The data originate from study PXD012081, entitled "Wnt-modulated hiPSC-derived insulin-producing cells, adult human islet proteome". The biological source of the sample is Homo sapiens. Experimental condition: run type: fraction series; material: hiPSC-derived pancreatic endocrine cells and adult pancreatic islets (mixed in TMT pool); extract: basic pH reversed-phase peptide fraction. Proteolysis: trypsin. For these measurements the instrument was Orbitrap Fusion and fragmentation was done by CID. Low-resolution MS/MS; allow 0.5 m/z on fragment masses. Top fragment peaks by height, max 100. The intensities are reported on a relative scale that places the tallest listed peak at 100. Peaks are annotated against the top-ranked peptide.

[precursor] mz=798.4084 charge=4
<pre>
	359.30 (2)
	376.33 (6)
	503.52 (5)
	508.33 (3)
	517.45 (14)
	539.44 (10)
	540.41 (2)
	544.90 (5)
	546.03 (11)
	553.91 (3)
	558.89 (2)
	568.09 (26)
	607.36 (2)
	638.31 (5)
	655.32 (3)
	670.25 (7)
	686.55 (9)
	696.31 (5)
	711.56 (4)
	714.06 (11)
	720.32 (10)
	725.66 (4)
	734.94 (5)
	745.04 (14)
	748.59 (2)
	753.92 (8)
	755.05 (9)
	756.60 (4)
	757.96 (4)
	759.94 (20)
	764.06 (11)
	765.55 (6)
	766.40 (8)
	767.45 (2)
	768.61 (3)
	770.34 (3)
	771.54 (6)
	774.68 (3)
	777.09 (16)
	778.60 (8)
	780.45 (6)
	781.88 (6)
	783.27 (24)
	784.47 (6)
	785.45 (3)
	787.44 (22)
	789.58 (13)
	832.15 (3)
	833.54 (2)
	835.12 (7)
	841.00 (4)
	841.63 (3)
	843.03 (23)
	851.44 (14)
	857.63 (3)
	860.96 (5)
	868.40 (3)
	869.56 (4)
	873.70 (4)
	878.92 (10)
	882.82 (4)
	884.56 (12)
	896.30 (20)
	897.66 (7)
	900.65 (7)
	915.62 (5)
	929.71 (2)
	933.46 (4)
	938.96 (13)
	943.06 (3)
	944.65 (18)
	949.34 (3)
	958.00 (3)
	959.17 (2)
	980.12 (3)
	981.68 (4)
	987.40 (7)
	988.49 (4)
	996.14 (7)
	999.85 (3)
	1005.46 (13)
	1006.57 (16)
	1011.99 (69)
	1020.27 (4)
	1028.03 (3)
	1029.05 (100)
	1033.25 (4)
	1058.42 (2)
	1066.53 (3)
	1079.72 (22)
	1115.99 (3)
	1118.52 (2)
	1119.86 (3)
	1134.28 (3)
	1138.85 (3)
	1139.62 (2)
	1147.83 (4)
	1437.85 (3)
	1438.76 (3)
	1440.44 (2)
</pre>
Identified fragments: 539.44 [y2] | 670.25 [y3] | 778.60 [y9^2] | 843.03 [y10^2] | 1029.05 [y13^2] | 686.55 [y13^3] | 1079.72 [y14^2] | 720.32 [y14^3] | 655.32 [b3] | 896.30 [b5] | 517.45 [b6^2] | 568.09 [b7^2] | 753.92 [b10^2] | 882.82 [b12^2] | 1005.46 [a6] | 714.06 [y8^2 or y14-H2O^3] | 783.27 [y4 or b4] | 540.41 [y2 isotope]
Top hit: [+229.1629]-DYFQIHTPC[+57.0215]DEEGK[+229.1629]TQIMYK[+229.1629]
P(correct): 99%
Theoretical neutral mass: 3189.6083 Da
Matched intensity: 37%
Source protein: Endosome/lysosome-associated apoptosis and autophagy regulator family member 2 (ELAPOR2, A8MWY0)
Residues: 350-369
Taxon: Homo sapiens
Precursor neutral mass: 3189.604 Da